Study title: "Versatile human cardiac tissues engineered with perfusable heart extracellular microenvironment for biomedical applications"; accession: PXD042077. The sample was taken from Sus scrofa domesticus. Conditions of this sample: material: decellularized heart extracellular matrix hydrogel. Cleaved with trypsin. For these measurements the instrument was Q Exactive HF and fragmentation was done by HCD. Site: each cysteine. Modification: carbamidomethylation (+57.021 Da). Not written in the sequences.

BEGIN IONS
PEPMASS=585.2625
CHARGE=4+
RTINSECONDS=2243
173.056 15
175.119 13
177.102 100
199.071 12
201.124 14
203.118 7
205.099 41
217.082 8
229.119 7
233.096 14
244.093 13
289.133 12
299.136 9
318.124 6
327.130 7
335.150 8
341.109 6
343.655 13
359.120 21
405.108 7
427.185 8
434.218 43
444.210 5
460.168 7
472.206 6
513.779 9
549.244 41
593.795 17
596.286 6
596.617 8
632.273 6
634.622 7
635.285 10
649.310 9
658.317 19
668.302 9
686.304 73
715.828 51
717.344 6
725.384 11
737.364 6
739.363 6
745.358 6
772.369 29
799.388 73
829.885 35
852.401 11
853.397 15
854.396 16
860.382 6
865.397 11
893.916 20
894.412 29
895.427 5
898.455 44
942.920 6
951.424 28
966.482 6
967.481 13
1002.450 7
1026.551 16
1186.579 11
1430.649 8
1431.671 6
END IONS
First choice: GFMTN(deam)GADIDECKVIHDVCR
Conf.: 95%
Theoretical neutral mass: 2337.0188 Da
Matched intensity: 82%
Bonds covered: 18 of 19
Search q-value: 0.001
Measured neutral mass: 2337.021 Da
Residues whose order the peaks leave open: G1-F2
Annotation: y1 +R = 175.119, y2 +C = 335.150, y3 +V = 434.218, y4 +D = 549.244, y5 +H = 686.304, y5++ = 343.655, y6 +I = 799.388, y7 +V = 898.455, y8 +K = 1026.551, y8++ = 513.779, y9 +C = 1186.579, y9++ = 593.795, y10++ +E = 658.317, y11 +D = 1430.649, y11++ = 715.828, y12++ +I = 772.369, y13++ +D = 829.885, y14++ +A = 865.397, y15++ +G = 893.916, y16++ +N(deam) = 951.424, y16+++ = 634.622, y17+++ +T = 668.302, b2 +GF = 205.099, b18++ = 1002.450, y10-H2O++ = 649.310, y16-NH3++ = 942.920, b3-H2O = 318.124, a2 = 177.102, internal N(deam)G = 173.056, internal TN(deam)-H2O = 199.071, internal DI-CO = 201.124, internal TN(deam) = 217.082, internal DI = 229.119, internal MT = 233.096, internal N(deam)GA = 244.093, internal CK = 289.133, internal N(deam)GAD = 359.120, internal DEC = 405.108, y15++ 13C = 894.412